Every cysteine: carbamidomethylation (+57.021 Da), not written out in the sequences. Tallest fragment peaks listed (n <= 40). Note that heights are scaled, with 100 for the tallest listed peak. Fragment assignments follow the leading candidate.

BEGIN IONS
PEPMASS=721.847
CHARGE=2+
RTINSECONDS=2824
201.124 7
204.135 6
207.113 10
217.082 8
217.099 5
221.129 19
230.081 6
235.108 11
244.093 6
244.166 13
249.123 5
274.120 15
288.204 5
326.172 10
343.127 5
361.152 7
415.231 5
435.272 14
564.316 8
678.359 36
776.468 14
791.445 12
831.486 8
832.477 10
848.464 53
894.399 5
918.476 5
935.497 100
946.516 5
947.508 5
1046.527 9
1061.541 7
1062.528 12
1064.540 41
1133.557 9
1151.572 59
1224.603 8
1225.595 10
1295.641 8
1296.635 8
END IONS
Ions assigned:
288.20: y2
435.27: y3
564.32: y4
678.36: y5
791.45: y6
848.46: y7
935.50: y8
1064.54: y9
1151.57: y10
918.48: y8-NH3
1046.53: y9-H2O
1133.56: y10-H2O
274.12: b3-H2O
361.15: b4-H2O
207.11: int SF-CO
217.08: int SE
217.10: int SF-H2O
235.11: int SF
244.09: int NE
Leading candidate: GSFSESGINEFLR 90%
Modified residues: none
Elemental formula: C63H95N17O22
Calculated mass: 1441.6838 Da
Bonds covered: 9 of 12
Source protein: Protein disulfide-isomerase A6 homolog (LOC113518345, A0A6J1WT72)
Position in protein: 360-372
Precursor neutral mass: 1441.679 Da
Stretches of unproven order: G1-F3, L12-R13
Apparently also in the isolation window: GLLGDGNNEAYDDFRLPNGK [z=3] - y2 204.14, y4 415.23, y7 831.49, y8 946.52, y9 1061.54, y10 1224.60, y11 1295.64

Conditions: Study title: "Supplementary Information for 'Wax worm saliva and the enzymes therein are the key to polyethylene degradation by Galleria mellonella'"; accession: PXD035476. The sample comes from Galleria mellonella. Sample conditions: material: saliva; time: larva; medium: beeswax. enzyme=trypsin. What were the spectra measured on? Q Exactive HF.